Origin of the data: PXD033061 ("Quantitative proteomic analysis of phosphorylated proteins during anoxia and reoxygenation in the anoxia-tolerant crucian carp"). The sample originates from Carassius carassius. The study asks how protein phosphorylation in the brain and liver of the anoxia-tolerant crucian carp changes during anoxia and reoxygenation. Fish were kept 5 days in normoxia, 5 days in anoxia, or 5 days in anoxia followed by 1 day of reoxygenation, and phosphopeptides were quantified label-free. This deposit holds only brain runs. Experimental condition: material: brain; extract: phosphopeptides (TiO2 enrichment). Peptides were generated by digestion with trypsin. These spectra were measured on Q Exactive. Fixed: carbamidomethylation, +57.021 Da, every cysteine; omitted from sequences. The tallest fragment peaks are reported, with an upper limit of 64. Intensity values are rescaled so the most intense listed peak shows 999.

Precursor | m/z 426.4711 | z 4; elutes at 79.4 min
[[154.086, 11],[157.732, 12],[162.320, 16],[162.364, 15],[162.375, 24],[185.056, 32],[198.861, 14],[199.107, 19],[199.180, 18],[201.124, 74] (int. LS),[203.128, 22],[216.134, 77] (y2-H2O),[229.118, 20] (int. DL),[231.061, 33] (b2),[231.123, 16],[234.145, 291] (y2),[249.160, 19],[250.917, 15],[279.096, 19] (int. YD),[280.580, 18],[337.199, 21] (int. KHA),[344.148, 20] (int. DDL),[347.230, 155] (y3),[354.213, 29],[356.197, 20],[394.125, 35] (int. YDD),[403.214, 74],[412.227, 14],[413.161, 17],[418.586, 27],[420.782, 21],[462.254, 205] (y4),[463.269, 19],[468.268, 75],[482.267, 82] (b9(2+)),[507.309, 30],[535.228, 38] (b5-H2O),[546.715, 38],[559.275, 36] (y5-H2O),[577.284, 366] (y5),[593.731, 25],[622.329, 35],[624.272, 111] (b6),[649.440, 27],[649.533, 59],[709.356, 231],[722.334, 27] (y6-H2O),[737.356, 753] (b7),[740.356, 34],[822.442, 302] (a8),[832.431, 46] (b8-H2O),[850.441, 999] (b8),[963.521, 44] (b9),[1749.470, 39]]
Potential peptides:
1) DN(+0.98)GKHALIIYDDLSK (highly likely)
Calculated mass: 1701.8574 Da | Precursor mass error: -1.2 ppm | Intensity explained: 78% | Bonds covered: 9 of 14 | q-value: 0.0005 | Neutral mass: 1701.855 Da | Stretches of unproven order: D1-N2, G3-A6, S14-K15